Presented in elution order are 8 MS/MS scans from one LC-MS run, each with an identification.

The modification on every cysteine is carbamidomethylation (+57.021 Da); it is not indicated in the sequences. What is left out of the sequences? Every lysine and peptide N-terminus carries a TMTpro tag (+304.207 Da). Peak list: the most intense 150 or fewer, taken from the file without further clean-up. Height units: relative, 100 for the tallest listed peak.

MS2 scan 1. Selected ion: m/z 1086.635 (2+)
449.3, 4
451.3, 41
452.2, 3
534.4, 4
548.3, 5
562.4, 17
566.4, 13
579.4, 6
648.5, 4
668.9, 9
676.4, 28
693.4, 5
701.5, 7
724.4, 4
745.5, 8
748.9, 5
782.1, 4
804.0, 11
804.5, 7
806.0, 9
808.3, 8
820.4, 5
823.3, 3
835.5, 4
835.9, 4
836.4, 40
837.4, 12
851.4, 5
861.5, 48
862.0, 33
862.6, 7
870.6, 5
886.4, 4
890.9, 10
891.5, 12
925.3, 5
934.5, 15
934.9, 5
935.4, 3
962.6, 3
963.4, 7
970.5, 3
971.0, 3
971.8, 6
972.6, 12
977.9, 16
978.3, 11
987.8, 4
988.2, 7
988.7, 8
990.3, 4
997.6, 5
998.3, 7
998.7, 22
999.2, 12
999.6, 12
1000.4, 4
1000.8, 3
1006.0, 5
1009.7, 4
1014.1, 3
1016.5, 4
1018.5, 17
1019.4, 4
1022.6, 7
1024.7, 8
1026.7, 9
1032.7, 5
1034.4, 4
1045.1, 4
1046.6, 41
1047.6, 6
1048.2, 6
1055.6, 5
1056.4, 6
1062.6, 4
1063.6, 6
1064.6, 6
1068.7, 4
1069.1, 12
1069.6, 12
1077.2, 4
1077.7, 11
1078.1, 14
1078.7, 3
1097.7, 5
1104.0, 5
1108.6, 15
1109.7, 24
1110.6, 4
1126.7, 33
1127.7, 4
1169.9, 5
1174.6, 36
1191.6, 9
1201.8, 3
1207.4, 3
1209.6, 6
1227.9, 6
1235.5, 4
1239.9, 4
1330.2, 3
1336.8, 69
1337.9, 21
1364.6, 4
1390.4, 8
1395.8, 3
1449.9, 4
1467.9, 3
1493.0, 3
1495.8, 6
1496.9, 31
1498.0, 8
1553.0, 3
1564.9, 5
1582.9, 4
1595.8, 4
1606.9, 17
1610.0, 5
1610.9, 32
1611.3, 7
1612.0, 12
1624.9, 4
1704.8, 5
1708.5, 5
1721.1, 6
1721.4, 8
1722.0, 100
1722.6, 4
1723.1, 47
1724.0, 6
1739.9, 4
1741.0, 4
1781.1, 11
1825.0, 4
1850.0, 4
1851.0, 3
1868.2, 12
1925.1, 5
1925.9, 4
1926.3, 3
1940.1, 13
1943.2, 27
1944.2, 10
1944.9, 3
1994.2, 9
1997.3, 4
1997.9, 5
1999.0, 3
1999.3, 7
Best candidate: SGINCPIQKDK
How sure: 99%
Observed mass: 2171.255 Da
Order taken from the database: P6-I7
Identified fragments: 449.3 is b2+, 451.3 is y1+, 452.2 is y1+ isotope, 534.4 is a3+, 548.3 is y2-H2O+, 562.4 is b3+, 566.4 is y2+, 648.5 is a4+, 668.9 is y6++, 676.4 is b4+, 804.0 is b9++, 806.0 is y8++, 836.4 is b5+, 837.4 is b5+ isotope, 861.5 is b10++, 890.9 is y10++, 998.7 is y3+, 1018.5 is a7+, 1046.6 is b7+, 1047.6 is b7+ isotope, 1077.7 is precursor-H2O++, 1108.6 is y4-H2O+, 1109.7 is y4-NH3+, 1110.6 is y4-NH3+ isotope, 1126.7 is y4+, 1127.7 is y4+ isotope, 1174.6 is b8+, 1336.8 is y6+, 1337.9 is y6+ isotope, 1496.9 is y7+, 1498.0 is y7+ isotope, 1606.9 is b9+, 1610.9 is y8+, 1704.8 is b10-NH3+, 1722.0 is b10+, 1781.1 is y10+

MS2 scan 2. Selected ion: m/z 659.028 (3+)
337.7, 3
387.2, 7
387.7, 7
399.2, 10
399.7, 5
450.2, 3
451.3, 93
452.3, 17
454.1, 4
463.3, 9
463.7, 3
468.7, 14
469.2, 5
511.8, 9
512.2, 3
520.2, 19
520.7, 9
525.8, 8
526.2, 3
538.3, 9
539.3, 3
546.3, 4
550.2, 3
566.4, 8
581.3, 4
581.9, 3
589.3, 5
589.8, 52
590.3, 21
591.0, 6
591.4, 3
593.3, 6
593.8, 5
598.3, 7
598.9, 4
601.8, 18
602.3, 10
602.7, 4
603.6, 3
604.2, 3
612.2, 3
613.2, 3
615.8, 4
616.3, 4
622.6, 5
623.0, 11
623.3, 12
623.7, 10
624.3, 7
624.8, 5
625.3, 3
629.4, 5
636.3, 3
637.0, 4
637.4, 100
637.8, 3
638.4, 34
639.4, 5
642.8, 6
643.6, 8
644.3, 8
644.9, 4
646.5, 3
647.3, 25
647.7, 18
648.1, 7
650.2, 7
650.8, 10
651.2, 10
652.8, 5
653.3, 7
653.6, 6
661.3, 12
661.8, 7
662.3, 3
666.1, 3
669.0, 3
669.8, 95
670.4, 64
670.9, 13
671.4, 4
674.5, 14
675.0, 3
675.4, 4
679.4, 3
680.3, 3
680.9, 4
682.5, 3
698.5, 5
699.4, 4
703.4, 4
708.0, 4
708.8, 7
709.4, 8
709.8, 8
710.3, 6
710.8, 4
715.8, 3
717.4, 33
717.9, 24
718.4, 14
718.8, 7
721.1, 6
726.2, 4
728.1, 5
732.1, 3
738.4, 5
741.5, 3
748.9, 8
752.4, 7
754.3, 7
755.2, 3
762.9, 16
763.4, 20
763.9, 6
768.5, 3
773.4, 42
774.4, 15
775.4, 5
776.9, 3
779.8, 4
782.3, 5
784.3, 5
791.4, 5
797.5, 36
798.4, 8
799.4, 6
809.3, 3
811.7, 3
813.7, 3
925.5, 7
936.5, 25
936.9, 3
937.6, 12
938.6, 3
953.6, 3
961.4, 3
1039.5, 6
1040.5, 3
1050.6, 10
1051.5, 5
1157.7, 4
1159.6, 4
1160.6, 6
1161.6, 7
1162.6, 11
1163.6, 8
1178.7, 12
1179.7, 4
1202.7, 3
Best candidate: AGLQVYNQCWK
How sure: 99%
Observed mass: 1974.062 Da
Order taken from the database: A1-L3
Identified fragments: 399.2 is y3++, 451.3 is y1+, 452.3 is y1+ isotope, 463.3 is y4++, 468.7 is b6++, 520.2 is y5++, 546.3 is b3+, 589.8 is b8++, 601.8 is y6++, 637.4 is y2+, 651.2 is y7++, 669.8 is b9++, 674.5 is b4+, 762.9 is b10++, 773.4 is b5+, 774.4 is b5+ isotope, 797.5 is y3+, 798.4 is y3+ isotope, 925.5 is y4+, 936.5 is b6+, 1039.5 is y5+, 1040.5 is y5+ isotope, 1050.6 is b7+, 1051.5 is b7+ isotope, 1178.7 is b8+, 1179.7 is b8+ isotope, 1202.7 is y6+

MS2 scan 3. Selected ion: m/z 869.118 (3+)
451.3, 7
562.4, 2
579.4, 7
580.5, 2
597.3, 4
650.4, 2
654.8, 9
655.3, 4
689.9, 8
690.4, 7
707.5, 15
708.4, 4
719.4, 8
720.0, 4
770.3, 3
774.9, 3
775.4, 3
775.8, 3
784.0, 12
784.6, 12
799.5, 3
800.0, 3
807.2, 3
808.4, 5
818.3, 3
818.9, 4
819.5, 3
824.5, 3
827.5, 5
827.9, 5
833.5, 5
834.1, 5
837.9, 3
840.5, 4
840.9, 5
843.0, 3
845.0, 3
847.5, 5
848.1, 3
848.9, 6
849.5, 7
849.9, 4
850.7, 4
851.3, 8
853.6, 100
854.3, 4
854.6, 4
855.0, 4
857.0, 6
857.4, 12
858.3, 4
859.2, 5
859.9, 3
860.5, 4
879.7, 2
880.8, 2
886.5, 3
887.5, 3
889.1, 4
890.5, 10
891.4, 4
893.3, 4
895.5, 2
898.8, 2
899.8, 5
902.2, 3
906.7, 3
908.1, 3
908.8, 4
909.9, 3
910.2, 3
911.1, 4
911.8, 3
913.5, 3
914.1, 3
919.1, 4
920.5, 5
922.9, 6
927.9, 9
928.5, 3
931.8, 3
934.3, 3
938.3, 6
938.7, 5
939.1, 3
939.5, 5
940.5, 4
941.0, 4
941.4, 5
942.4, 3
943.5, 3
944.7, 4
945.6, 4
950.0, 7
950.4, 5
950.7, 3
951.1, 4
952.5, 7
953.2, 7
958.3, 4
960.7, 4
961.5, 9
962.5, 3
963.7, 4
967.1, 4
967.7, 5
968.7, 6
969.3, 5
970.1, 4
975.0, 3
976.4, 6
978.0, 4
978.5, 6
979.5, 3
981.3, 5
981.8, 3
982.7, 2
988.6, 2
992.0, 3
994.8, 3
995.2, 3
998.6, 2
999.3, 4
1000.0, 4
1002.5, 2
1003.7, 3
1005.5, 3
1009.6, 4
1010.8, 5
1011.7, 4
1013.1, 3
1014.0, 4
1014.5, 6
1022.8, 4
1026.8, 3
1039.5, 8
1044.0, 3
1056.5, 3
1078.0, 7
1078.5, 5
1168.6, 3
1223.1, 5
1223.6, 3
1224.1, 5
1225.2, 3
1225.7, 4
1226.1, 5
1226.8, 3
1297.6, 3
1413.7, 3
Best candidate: SFFISLGHDEESSGTGAQK
How sure: 99%
Observed mass: 2604.332 Da
Order taken from the database: S1-I4, L6-G7, H8-D9, S13-G14
Identified fragments: 451.3 is y1+, 579.4 is y2+, 580.5 is y2+ isotope, 650.4 is y3+, 654.8 is b9++, 707.5 is y4+, 708.4 is y4+ isotope, 784.0 is b11++, 799.5 is b4+, 808.4 is y5+, 886.5 is b5+, 890.5 is b14-H2O++, 952.5 is y7+, 1039.5 is y8+, 1056.5 is b7+, 1168.6 is y9+, 1297.6 is y10+

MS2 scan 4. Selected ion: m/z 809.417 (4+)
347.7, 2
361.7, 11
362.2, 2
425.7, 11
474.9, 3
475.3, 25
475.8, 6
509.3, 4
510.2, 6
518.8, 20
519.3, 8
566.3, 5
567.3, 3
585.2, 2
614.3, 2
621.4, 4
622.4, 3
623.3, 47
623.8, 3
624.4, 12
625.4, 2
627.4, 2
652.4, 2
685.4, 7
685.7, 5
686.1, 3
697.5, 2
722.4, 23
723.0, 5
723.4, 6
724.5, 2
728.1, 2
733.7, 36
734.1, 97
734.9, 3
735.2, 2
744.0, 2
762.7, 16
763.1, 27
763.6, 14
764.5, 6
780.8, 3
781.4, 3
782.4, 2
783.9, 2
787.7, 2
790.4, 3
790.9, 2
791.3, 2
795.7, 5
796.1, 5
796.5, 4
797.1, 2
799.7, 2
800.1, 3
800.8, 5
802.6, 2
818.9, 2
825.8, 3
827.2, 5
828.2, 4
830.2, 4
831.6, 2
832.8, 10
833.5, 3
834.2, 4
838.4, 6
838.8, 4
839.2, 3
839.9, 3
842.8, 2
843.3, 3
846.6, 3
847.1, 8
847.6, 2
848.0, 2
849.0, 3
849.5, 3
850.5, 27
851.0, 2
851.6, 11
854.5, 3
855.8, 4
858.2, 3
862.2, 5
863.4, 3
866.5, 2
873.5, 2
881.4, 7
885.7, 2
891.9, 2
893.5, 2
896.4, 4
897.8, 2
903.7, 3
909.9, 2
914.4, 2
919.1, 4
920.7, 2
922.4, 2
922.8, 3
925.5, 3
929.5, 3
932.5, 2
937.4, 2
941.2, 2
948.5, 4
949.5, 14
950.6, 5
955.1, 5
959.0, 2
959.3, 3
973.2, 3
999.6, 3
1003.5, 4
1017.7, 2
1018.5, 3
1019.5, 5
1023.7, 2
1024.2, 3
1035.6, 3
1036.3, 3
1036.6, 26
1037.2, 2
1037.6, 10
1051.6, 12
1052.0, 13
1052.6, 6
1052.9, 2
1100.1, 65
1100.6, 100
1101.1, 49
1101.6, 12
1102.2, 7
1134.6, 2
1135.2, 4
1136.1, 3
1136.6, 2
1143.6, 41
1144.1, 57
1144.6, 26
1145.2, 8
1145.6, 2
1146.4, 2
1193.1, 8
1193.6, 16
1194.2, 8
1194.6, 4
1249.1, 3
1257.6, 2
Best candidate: GFGGVQVSPPNENVAIHNPSRPWWER
How sure: 90%
Observed mass: 3233.639 Da
Order taken from the database: P10-S20, R21-R26
Identified fragments: 361.7 is b5++, 362.2 is b1+, 425.7 is b6++, 475.3 is b7++, 509.3 is b2+, 518.8 is b8++, 566.3 is b3+, 623.3 is b4+, 722.4 is b5+, 734.1 is y18+++, 763.1 is y19+++, 850.5 is b6+, 929.5 is y6+, 949.5 is b7+, 950.6 is b7+ isotope, 1036.6 is b8+, 1051.6 is y17++, 1100.1 is y18++, 1143.6 is y19++, 1193.1 is y20++

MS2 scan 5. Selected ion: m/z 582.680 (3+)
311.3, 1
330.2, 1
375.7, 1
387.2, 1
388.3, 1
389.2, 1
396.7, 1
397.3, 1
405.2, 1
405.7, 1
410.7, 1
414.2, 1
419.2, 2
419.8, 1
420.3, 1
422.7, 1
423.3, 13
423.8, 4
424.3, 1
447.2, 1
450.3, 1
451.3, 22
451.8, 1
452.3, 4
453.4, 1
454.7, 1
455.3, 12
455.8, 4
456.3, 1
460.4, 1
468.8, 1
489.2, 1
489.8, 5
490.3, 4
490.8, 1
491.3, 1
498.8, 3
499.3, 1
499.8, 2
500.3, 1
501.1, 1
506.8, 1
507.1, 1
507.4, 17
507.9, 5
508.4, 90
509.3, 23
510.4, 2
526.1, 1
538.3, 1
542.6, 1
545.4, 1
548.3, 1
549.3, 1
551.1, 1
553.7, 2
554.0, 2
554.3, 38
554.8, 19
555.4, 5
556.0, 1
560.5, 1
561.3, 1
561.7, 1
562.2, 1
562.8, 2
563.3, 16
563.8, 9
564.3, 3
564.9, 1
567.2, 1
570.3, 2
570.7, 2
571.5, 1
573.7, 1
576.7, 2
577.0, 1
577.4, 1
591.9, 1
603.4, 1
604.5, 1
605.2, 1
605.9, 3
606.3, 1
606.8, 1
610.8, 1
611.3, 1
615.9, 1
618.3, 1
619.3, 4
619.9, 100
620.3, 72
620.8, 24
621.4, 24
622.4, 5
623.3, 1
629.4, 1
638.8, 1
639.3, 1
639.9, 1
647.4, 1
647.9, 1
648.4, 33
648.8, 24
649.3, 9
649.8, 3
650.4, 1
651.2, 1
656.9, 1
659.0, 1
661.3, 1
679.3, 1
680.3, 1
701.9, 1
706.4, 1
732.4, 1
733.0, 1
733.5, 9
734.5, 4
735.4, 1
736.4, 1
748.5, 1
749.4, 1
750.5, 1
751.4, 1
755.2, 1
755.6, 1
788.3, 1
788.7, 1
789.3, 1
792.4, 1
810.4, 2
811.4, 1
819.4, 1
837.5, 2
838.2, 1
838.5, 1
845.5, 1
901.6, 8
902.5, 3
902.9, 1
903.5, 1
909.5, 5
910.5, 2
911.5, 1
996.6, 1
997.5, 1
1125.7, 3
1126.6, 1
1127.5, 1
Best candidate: AALSYVSEIGK
How sure: 99%
Observed mass: 1745.018 Da
Order taken from the database: A1-V6
Identified fragments: 451.3 is y1+, 455.3 is b6++, 489.8 is b7-H2O++, 498.8 is b7++, 508.4 is y2+, 509.3 is y2+ isotope, 554.3 is b8-H2O++, 563.3 is b8++, 619.9 is b9++, 621.4 is y3+, 622.4 is y3+ isotope, 648.4 is b10++, 733.5 is y4-NH3+, 734.5 is y4-NH3+ isotope, 909.5 is b6+, 910.5 is b6+ isotope, 1125.7 is b8+, 1126.6 is b8+ isotope

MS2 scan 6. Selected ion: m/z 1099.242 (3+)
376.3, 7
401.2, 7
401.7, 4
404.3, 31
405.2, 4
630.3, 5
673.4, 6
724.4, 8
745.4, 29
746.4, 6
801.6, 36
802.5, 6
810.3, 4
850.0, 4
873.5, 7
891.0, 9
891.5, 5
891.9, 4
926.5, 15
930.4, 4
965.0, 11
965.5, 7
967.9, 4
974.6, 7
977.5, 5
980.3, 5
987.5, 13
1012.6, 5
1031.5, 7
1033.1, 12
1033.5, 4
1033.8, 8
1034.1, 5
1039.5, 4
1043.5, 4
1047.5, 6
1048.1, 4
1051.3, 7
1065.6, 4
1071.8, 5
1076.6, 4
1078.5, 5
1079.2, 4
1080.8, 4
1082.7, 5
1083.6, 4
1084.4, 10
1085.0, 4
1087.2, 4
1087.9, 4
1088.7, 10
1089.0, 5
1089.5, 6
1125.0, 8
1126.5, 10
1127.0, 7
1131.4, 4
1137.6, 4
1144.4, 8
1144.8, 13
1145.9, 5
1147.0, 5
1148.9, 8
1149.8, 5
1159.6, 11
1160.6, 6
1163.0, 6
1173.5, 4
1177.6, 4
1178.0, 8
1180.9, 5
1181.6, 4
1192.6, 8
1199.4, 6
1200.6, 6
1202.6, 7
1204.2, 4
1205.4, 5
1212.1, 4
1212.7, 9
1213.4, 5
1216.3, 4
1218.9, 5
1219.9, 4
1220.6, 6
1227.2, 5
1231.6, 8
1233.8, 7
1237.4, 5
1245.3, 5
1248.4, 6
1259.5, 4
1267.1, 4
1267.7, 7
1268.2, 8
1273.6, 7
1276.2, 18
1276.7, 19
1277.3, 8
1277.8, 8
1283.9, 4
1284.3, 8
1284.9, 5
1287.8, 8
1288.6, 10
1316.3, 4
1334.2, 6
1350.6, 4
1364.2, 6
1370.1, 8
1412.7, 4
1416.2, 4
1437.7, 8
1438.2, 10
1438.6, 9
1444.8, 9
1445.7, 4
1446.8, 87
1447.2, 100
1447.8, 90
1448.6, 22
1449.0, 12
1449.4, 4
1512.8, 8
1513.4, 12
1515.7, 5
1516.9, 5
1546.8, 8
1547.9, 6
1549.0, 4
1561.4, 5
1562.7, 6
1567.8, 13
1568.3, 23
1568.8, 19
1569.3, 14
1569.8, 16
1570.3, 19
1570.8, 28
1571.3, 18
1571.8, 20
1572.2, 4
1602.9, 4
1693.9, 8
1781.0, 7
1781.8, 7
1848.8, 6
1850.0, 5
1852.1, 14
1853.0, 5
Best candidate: VPEDQTGLSGGVASFVCQATGEPKPR
How sure: 99%
Observed mass: 3294.704 Da
Order taken from the database: P2-E3, G11-V12, G21-E22, P23-K24
Identified fragments: 376.3 is a1+, 404.3 is b1+, 405.2 is b1+ isotope, 630.3 is b3+, 724.4 is y10++, 745.4 is b4+, 746.4 is b4+ isotope, 801.6 is y4+, 802.5 is y4+ isotope, 873.5 is b5+, 891.0 is y13++, 926.5 is y14++, 965.0 is y25+++, 974.6 is b6+, 987.5 is y6+, 1031.5 is b7+, 1033.1 is y17++, 1076.6 is y18++, 1088.7 is y7+, 1144.8 is b8+, 1145.9 is b8+ isotope, 1159.6 is y8+, 1160.6 is y8+ isotope, 1276.2 is y22++, 1287.8 is y9+, 1288.6 is b10+, 1444.8 is b12+, 1445.7 is b12+ isotope, 1446.8 is y25++, 1447.8 is y10+, 1448.6 is y10+ isotope, 1512.8 is b24++, 1515.7 is b13+, 1516.9 is b13+ isotope, 1546.8 is y11+, 1547.9 is y11+ isotope, 1561.4 is b25++, 1602.9 is b14+, 1693.9 is y12+, 1781.0 is y13+, 1781.8 is y13+ isotope, 1852.1 is y14+, 1853.0 is y14+ isotope

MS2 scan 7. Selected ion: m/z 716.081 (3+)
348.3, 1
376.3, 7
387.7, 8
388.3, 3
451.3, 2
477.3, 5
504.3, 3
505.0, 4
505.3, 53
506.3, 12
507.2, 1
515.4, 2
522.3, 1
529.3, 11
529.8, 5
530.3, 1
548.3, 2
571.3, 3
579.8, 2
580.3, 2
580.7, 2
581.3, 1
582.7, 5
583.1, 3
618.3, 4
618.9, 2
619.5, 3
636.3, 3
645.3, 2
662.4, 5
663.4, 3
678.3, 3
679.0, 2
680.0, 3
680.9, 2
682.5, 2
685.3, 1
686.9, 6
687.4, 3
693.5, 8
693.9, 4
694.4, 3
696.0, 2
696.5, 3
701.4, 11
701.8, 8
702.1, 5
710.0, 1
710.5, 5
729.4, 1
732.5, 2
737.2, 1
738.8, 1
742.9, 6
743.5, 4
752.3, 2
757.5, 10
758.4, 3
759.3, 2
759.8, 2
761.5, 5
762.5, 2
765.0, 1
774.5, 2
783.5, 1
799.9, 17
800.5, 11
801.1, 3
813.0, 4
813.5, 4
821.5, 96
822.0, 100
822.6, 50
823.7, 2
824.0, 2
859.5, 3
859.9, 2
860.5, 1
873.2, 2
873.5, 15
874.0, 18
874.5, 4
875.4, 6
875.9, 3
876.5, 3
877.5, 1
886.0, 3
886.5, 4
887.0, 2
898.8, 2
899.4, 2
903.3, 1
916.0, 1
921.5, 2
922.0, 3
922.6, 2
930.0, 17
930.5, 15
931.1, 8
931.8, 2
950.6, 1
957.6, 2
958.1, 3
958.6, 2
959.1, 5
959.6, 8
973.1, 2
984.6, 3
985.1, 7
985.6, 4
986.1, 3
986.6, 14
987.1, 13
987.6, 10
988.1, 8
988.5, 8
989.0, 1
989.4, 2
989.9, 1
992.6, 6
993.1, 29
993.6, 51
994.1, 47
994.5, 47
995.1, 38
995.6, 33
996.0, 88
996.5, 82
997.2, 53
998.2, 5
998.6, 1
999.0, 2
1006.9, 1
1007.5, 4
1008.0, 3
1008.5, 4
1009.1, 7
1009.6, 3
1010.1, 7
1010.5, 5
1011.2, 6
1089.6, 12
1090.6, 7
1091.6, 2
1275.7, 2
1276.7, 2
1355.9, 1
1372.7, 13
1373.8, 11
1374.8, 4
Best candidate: AELRPGETLNVNFLLR
How sure: 99%
Observed mass: 2145.221 Da
Order taken from the database: P5-E7, T8-L9
Identified fragments: 376.3 is b1+, 387.7 is b4++, 477.3 is a2+, 505.3 is b2+, 506.3 is b2+ isotope, 529.3 is b7++, 548.3 is y4+, 618.3 is b3+, 662.4 is y5+, 686.9 is y12++, 757.5 is b4-NH3+, 758.4 is b4-NH3+ isotope, 761.5 is y6+, 762.5 is y6+ isotope, 799.9 is b12++, 821.5 is y14++, 873.5 is b13++, 875.4 is y7+, 930.0 is b14++, 986.6 is b15++, 1089.6 is y9+, 1090.6 is y9+ isotope, 1372.7 is y12+, 1373.8 is y12+ isotope

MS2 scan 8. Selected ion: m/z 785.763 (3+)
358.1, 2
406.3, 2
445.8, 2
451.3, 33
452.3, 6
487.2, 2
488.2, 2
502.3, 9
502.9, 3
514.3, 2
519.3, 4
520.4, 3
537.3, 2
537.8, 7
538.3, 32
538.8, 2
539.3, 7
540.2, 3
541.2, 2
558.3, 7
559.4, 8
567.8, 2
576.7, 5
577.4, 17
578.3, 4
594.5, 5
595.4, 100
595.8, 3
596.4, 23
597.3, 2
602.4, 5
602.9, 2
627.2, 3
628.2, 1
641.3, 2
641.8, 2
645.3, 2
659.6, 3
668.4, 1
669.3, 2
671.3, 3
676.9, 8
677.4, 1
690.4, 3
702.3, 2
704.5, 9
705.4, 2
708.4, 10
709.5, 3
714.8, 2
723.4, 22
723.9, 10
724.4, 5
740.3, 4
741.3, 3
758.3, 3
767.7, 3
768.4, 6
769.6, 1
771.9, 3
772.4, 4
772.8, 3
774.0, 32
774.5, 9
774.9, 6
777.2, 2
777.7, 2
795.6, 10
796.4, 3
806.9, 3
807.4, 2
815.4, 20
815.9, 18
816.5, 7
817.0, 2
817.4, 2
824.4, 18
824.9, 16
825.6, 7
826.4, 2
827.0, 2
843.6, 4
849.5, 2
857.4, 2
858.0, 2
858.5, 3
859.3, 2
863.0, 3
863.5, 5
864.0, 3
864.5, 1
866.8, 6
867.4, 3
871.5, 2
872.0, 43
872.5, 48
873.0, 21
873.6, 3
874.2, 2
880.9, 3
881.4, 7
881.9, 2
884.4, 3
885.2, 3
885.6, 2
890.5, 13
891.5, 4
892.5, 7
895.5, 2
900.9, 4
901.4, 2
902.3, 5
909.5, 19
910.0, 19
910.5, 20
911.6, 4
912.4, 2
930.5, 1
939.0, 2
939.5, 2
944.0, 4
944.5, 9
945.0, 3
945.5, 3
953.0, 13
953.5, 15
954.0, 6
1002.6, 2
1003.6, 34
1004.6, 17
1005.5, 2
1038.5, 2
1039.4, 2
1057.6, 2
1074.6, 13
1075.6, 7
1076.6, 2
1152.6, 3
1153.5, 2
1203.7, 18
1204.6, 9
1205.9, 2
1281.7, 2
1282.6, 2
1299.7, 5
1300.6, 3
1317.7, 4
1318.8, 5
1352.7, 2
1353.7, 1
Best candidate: TLGQWIAENQDSLGSK
How sure: 99%
Observed mass: 2354.267 Da
Order taken from the database: G3-Q4, W5-I6
Identified fragments: 406.3 is b1+, 451.3 is y1+, 452.3 is y1+ isotope, 502.3 is b6++ or b2-NH3+, 519.3 is b2+, 538.3 is y2+, 595.4 is y3+, 641.3 is y9++, 690.4 is y4-H2O+, 704.5 is b4+, 705.4 is b4+ isotope, 708.4 is y4+, 709.5 is y4+ isotope, 723.4 is b10++, 795.6 is y5+, 796.4 is y5+ isotope, 815.4 is b12-H2O++, 824.4 is b12++, 872.0 is b13-H2O++, 890.5 is b5+ or y13++, 892.5 is y6-H2O+, 909.5 is b14++, 910.5 is y6+, 911.6 is y6+ isotope, 953.0 is b15++, 1003.6 is b6+, 1004.6 is b6+ isotope, 1038.5 is y7+, 1039.4 is y7+ isotope, 1057.6 is b7-NH3+, 1074.6 is b7+, 1075.6 is b7+ isotope, 1152.6 is y8+, 1153.5 is y8+ isotope, 1203.7 is b8+, 1204.6 is b8+ isotope, 1281.7 is y9+, 1282.6 is y9+ isotope, 1317.7 is b9+, 1352.7 is y10+, 1353.7 is y10+ isotope

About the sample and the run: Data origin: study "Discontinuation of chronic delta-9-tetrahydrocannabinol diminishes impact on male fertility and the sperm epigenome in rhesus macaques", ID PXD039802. The sample comes from Macaca mulatta. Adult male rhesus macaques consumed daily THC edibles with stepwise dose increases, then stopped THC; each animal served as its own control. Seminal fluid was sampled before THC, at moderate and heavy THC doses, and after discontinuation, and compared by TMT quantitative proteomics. Experimental condition: run type: fraction series; material: seminal fluid; mixed conditions: pre-THC, moderate THC, heavy THC and post-discontinuation samples plus pooled reference. Digestion of the proteins employed trypsin. For these measurements the instrument was Orbitrap Fusion. Fragment m/z values are accurate only to about 0.5.